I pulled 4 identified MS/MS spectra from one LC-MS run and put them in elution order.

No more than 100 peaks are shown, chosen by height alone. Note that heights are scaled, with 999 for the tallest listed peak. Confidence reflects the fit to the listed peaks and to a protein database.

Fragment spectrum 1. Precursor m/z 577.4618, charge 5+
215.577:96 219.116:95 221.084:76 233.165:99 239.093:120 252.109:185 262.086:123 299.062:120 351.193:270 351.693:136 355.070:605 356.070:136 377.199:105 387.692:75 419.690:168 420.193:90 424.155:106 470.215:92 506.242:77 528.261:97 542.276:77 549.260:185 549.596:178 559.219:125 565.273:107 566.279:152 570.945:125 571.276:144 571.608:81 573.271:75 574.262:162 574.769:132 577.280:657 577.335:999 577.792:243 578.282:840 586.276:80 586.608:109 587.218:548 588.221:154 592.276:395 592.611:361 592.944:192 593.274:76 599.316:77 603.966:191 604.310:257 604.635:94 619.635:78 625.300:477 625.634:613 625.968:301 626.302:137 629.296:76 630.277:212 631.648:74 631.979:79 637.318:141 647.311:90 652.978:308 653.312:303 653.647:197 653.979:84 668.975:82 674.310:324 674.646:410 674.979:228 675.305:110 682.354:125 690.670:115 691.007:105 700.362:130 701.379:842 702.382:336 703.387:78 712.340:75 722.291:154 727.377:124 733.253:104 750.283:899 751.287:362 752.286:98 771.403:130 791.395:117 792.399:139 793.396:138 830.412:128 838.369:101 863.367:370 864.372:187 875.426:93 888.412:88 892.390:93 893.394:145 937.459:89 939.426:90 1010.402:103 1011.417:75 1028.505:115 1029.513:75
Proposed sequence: NHDGYYLM[Oxidation]VEAGRVDHATHAGNM[Oxidation]HR
Confidence: very high, 99%
Matched intensity: 44%
From protein: alkaline phosphatase (Esi_0002_0097, D7FQ12)
Location: 313-337
Organism: Ectocarpus siliculosus
Order not shown by the fragments: N1-H2, D3-G4, A11-D15, H16-A17, H19-A20, G21-R25
Peak labels: b2 at 252.109 | y7-64^2 at 387.692 | y7^2 at 419.690 | y7^2 13C at 420.193 | b4 at 424.155 | y8^2 at 470.215 | y15^3 at 549.260 | y15^3 13C at 549.596 | y5-64 at 566.279 | y10^2 at 574.262 | y10^2 13C at 574.769 | b5 at 587.218 | b5 13C at 588.221 | y16^3 at 592.276 | y16^3 13C at 592.611 | y16^3 13C2 at 592.944 | y16^3 13C3 at 593.274 | y17^3 at 625.300 | y17^3 13C at 625.634 | y17^3 13C2 at 625.968 | y17^3 13C3 at 626.302 | y5 at 630.277 | y6-64 at 637.318 | y18^3 at 674.310 | y18^3 13C at 674.646 | y18^3 13C2 at 674.979 | a6 at 722.291 | b6-17 at 733.253 | b6 at 750.283 | b6 13C at 751.287 | b6 13C2 at 752.286 | y7 at 838.369 | b7 at 863.367 | b7 13C at 864.372 | y8-64 at 875.426 | y8 at 939.426 | b8 at 1010.402

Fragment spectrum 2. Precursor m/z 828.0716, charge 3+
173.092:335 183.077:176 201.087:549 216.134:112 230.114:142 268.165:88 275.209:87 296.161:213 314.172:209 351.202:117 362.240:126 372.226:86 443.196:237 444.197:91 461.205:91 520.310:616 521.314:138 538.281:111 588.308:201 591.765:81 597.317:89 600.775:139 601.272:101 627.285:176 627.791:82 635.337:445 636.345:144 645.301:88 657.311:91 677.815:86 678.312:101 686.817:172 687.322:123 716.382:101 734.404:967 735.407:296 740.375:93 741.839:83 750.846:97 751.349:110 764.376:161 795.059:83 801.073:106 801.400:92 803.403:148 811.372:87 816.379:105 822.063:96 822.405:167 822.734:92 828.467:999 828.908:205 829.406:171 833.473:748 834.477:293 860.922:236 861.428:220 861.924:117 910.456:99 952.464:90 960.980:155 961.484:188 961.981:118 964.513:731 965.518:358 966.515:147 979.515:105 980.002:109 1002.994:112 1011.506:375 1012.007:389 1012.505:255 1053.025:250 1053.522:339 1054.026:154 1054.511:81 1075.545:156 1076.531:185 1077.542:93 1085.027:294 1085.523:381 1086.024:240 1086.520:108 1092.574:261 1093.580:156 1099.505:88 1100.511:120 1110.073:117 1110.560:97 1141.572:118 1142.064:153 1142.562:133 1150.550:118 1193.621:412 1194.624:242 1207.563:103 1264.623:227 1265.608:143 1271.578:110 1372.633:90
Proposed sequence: EALM[Oxidation]TTVHAM[Oxidation]TATQMVVDGTSKK
Confidence: very high, 99%
Matched intensity: 75%
From protein: Glyceraldehyde-3-phosphate dehydrogenase (GAP, D7FSU9)
Location: 214-236
Organism: Ectocarpus siliculosus
Order not shown by the fragments: E1-A2, H8-A12, G19-T20
Peak labels: a2 at 173.092 | b2-18 at 183.077 | b2 at 201.087 | int. SK at 216.134 | int. TQ at 230.114 | y2 at 275.209 | b3-18 at 296.161 | b3 at 314.172 | y3 at 362.240 | b4-18 at 443.196 | b4-18 13C at 444.197 | b4 at 461.205 | y5 at 520.310 | y5 13C at 521.314 | y10-17^2 at 538.281 | y11-18^2 at 588.308 | y11^2 at 597.317 | b11-18^2 at 600.775 | b11-18^2 13C at 601.272 | y6 at 635.337 | y6 13C at 636.345 | b12^2 at 645.301 | b13-18^2 at 686.817 | b13-18^2 13C at 687.322 | y7 at 734.404 | y7 13C at 735.407 | b14-18^2 at 750.846 | b14-18^2 13C at 751.349 | parent-18^3 at 822.063 | parent-18^3 13C at 822.405 | parent-18^3 13C2 at 822.734 | y8 at 833.473 | y8 13C at 834.477 | y16^2 at 860.922 | y16^2 13C at 861.428 | y16^2 13C2 at 861.924 | y17^2 at 910.456 | b9-18 at 952.464 | y18^2 at 960.980 | y18^2 13C at 961.484 | y18^2 13C2 at 961.981 | y9 at 964.513 | y9 13C at 965.518 | y9 13C2 at 966.515 | y19-17^2 at 1002.994 | y19^2 at 1011.506 | y19^2 13C at 1012.007 | y19^2 13C2 at 1012.505 | y20-64^2 at 1053.025 | y20-64^2 13C at 1053.522 | y20-64^2 13C2 at 1054.026 | y10-17 at 1075.545 | y20^2 at 1085.027 | y20^2 13C at 1085.523 | y20^2 13C2 at 1086.024 | y20^2 13C3 at 1086.520 | y10 at 1092.574 | y10 13C at 1093.580 | y21^2 at 1141.572 | y21^2 13C at 1142.064 | y21^2 13C2 at 1142.562 | y11 at 1193.621 | y11 13C at 1194.624 | b12-18 at 1271.578 | b13-18 at 1372.633

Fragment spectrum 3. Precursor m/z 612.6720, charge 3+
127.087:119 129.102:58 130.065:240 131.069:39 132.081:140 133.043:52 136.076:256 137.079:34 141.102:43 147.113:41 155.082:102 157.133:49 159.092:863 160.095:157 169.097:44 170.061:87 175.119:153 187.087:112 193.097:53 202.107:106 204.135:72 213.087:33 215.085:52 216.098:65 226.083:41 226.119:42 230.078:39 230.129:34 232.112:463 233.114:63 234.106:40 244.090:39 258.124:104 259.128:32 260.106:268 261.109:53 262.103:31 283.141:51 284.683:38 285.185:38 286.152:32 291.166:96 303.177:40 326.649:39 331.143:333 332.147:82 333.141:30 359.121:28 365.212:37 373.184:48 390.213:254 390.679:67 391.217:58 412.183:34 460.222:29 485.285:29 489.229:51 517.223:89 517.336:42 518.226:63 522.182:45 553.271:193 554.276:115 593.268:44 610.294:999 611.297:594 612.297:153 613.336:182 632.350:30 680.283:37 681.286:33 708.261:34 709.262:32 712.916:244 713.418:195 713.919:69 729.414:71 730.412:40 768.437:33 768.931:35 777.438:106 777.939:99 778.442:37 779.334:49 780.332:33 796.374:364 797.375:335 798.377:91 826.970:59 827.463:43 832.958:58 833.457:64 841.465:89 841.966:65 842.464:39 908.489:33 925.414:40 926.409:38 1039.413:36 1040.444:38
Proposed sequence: GPQEPVRPFVPDLLSGK
Confidence: very high, 99%
Matched intensity: 18%
From protein: Short-chain dehydrogenase/reductase SDR (Esi_0238_0018, D7FSQ4)
Location: 76-92
Organism: Ectocarpus siliculosus
Order not shown by the fragments: G1-P2, P5-V10, P11-D12
Peak labels: a2 at 127.087 | y1-18 at 129.102 | y1 at 147.113 | b2 at 155.082 | y2 at 204.135 | b3 at 283.141 | y3 at 291.166 | y7^2 at 365.212 | b4 at 412.183 | y5 at 517.336 | y13^2 at 712.916 | y13^2 13C at 713.418 | y13^2 13C2 at 713.919 | y7 at 729.414 | y7 13C at 730.412 | y14-18^2 at 768.437 | y14-17^2 at 768.931 | y14^2 at 777.438 | y14^2 13C at 777.939 | y14^2 13C2 at 778.442 | y15-17^2 at 832.958 | y15-17^2 13C at 833.457 | y15^2 at 841.465 | y15^2 13C at 841.966 | y15^2 13C2 at 842.464
Another precursor seems to contribute: C[Carbamidomethyl]VAWYDNEWGYSQR, 3+, precursor 611.93. Ions: y1 at 175.119 | b2 at 260.106 | y2 at 303.177 | b3 at 331.143 | b4 at 517.223 | y4 at 553.271 | y5 at 610.294 | b5 at 680.283 | y6 at 796.374 | y7 at 925.414

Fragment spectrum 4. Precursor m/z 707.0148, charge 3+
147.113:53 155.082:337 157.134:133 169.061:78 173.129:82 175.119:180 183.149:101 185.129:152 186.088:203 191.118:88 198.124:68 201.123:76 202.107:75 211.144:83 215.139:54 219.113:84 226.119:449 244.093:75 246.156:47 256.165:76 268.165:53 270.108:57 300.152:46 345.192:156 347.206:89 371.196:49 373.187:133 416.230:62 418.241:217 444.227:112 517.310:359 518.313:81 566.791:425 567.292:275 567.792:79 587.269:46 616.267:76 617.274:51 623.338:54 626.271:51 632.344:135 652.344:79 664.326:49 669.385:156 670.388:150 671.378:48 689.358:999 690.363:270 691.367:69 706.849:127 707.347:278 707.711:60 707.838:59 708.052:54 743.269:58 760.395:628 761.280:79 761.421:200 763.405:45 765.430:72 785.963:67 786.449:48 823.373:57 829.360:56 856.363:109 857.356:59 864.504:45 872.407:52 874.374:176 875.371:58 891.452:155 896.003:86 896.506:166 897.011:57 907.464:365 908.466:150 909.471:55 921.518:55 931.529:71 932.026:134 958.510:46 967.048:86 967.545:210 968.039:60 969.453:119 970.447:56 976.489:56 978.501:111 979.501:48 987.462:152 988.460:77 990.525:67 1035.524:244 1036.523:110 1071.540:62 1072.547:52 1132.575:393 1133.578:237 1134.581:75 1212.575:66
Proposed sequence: ASETDQELLPGAFAGDVATAR
Confidence: very high, 99%
Matched intensity: 61%
Order not shown by the fragments: A1-L8, G15-D16
Peak labels: int. PG at 155.082 | y1 at 175.119 | int. LP-28 at 183.149 | int. AF-28 at 191.118 | int. LP at 211.144 | int. AF at 219.113 | int. PGA at 226.119 | int. DQ at 244.093 | y2 at 246.156 | int. LPG at 268.165 | b3-18 at 270.108 | y3 at 347.206 | int. QEL at 371.196 | int. PGAF at 373.187 | y4 at 418.241 | int. PGAFA at 444.227 | y5 at 517.310 | y5 13C at 518.313 | y12^2 at 566.791 | y12^2 13C at 567.292 | y12^2 13C2 at 567.792 | y13^2 at 623.338 | y7 at 689.358 | y7 13C at 690.363 | y7 13C2 at 691.367 | y8 at 760.395 | b8-18 at 856.363 | b8 at 874.374 | b8 13C at 875.371 | y9 at 907.464 | y9 13C at 908.466 | y9 13C2 at 909.471 | b9-18 at 969.453 | y10 at 978.501 | y10 13C at 979.501 | b9 at 987.462 | b9 13C at 988.460 | y11 at 1035.524 | y11 13C at 1036.523 | y12 at 1132.575 | y12 13C at 1133.578 | y12 13C2 at 1134.581 | b12 at 1212.575

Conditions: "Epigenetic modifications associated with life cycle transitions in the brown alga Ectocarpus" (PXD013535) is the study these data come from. The sample was prepared from Ectocarpus siliculosus. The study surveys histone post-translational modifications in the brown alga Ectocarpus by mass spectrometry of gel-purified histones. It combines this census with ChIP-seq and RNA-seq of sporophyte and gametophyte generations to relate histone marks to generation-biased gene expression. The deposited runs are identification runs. Conditions of this sample: strain: Ec32; material: histones from isolated nuclei; extract: acid-extracted histones, SDS-PAGE gel band, protease digest. Digestion: trypsin. Measured on Q Exactive HF-X (HCD).